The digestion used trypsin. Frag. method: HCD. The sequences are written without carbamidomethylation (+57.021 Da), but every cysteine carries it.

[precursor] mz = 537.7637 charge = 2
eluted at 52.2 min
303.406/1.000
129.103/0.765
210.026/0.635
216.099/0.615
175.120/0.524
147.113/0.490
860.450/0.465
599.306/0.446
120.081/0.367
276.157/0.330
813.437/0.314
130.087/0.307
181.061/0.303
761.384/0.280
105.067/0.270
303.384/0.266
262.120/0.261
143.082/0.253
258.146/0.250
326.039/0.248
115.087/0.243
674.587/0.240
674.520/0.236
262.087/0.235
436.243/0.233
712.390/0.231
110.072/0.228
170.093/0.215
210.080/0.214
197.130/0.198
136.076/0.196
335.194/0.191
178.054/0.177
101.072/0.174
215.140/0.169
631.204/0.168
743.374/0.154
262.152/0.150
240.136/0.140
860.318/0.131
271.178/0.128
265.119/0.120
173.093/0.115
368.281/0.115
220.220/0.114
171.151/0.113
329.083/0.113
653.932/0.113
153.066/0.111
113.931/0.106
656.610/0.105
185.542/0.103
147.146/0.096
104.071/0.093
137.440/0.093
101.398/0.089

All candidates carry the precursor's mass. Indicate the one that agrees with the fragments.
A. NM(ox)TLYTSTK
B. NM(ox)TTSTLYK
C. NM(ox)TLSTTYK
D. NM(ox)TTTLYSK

Answer: A (NM(ox)TLYTSTK). Matched b and y fragment ions: 7 for A, 4 for B, 5 for C and 4 for D.

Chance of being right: 99%
What each peak is: 129.103 y1-H2O, 130.087 y1-NH3, 136.076 immonium Y, 147.113 y1, 262.087 b2, 335.194 y3, 436.243 y4, 599.306 y5, 712.390 y6, 813.437 y7